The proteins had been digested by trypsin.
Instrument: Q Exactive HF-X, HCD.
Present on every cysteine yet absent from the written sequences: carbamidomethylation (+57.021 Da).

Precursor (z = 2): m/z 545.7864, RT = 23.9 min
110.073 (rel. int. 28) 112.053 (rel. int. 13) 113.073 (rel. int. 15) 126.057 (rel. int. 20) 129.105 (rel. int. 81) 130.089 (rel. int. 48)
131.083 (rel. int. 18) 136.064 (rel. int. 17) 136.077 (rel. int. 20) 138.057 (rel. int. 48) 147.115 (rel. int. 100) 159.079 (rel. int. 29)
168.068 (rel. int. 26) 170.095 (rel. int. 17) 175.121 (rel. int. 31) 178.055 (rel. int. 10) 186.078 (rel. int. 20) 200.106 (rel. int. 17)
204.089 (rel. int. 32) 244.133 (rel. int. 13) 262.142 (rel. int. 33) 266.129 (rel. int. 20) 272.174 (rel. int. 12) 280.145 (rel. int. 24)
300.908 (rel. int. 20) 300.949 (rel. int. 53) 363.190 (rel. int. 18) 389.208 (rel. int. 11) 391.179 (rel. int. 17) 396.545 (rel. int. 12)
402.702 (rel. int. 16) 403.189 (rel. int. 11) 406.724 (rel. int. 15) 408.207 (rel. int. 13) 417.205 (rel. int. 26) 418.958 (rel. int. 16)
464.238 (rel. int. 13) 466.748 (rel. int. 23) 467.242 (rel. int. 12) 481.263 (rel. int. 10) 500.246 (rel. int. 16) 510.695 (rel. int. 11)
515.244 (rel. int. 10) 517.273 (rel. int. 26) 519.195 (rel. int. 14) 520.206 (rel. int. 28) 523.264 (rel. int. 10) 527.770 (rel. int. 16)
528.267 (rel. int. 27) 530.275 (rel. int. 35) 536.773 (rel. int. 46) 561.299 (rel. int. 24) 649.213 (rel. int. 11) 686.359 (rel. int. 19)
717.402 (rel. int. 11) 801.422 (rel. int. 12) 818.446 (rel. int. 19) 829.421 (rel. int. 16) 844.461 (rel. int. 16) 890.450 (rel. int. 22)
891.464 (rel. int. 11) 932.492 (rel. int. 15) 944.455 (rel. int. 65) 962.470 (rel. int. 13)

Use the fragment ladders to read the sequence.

The 2+ precursor at m/z 545.7864 corresponds to a neutral mass of 1089.558 Da.

Reading the y ions from the C-terminus, with water plus a proton (19.018) as the start:
y1 147.115: +128.097 = K
y2 262.142: +115.027 = D
y3 363.190: +101.048 = T
y4 464.238: +101.048 = T
y5 561.299: +97.061 = P
y6 717.402: +156.103 = R
y7 818.446: +101.044 = T
y8 932.492: +114.046 = N
Subtracting the last y ion from MH+: 158.07 = a gap, perhaps A + S, or G + T

b series, read from the N-terminus, starting from a proton (1.007):
b2 159.079: +158.072 = a gap, perhaps A + S, or G + T
b? 530.275: +371.196 = an unassigned stretch
b? 829.421: +299.146 = a gap, perhaps L/I + W
b? 944.455: +115.034 = D
The last b ion falls 128.10 short of MH+ minus water, which corresponds to K

These singly charged ions give only part of the sequence: [158.072 Da]NTRPTTDK.

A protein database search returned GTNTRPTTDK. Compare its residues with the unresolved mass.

GT weighs 158.069, for the gap of 158.072.
Calculated mass 1089.541 Da; observed 1089.558 Da.

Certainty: 99%
Annotation:
y_1-H2O 129.11
y_1-NH3 130.09
a_2 131.08
y_1 147.12
b_2 159.08
y_2-H2O 244.13
y_2 262.14
y_3 363.19
y_4 464.24
y_8++ 466.75
y_9++ 517.27
b_5 530.28
parent-H2O++ 536.77
y_5 561.30
y_6 717.40
y_7-NH3 801.42
y_7 818.45
b_8 829.42
y_8 932.49
b_9 944.46